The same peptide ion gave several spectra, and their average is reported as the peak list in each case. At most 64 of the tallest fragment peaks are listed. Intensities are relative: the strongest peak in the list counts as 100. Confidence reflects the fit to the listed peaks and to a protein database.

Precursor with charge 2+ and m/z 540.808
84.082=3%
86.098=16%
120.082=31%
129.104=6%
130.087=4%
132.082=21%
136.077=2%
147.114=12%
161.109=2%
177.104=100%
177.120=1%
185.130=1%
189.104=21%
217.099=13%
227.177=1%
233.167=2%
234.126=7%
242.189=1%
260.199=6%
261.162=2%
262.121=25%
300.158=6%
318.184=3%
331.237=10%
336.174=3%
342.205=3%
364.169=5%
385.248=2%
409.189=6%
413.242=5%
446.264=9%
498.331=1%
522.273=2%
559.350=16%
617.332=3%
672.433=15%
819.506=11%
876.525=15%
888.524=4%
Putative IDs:
1. [Carbamidomethyl]-FGFLLDALK | near certain, 99%
Calculated mass: 1079.6015 Da
Intensity explained: 80%
Protein match: Aspartate--tRNA ligase (aspS, P21889)
Protein positions: 514-522
Species: Escherichia coli
Marked peaks:
84.082,imm K-NH3
86.098,imm L/I
120.082,imm F
129.104,y1-H2O
130.087,y1-NH3
147.114,y1
177.104,a1
185.130,internal-AL
227.177,internal-LL
233.167,internal-FL-CO
234.126,a2
242.189,y2-H2O
260.199,y2
261.162,internal-FL
262.121,b2
300.158,internal-LDA
318.184,internal-GFL
331.237,y3
342.205,internal-LLD
409.189,b3
413.242,internal-LLDA
446.264,y4
522.273,b4
559.350,y5
672.433,y6
819.506,y7
876.525,y8

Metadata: The material is from Escherichia coli. These are HCD spectra.